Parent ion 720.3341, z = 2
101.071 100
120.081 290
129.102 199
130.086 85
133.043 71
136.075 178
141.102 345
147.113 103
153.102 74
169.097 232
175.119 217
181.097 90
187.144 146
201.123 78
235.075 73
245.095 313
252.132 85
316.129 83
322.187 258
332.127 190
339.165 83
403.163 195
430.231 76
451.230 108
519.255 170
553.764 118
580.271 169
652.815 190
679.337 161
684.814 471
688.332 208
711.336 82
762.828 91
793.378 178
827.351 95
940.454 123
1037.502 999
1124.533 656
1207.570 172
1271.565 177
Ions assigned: 120.081 imm. F, 141.102 a2, 169.097 b2, 175.119 y1, 235.075 int. M[+15.9949]S, 245.095 int. PM[+15.9949], 252.132 b3-CH4SO, 316.129 b3, 322.187 y2, 332.127 int. PM[+15.9949]S, 339.165 b4-CH4SO, 403.163 b4, 451.230 y3, 519.255 y8++, 553.764 y9-H2O++, 580.271 y4, 652.815 y11-CH4SO++, 679.337 y5, 684.814 y11++, 688.332 p-CH4SO++, 793.378 y6, 940.454 y7, 1037.502 y8, 1124.533 y9, 1207.570 y10-CH4SO, 1271.565 y10
Putative IDs:
  APM[+15.9949]SPFNVEEFR	99%
Modifications: oxidation on M3; Calculated mass: 1438.6551 Da; Bond coverage: 11 of 11; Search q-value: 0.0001; Precursor neutral mass: 1438.654 Da; Residues the ladder does not order: none

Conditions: Derived from Marchantia polymorpha. The sample: run type: fraction series; material: thallus with rhizoids; pooled conditions: Tak-1, Tak-2, Mpfer-1, Mpmri-1; extract: strong cation exchange fractionation; fraction: SCX fraction 7. Proteins were subjected to digestion with trypsin. Mass spectrometer: Q Exactive Plus. Fragmentation method: HCD.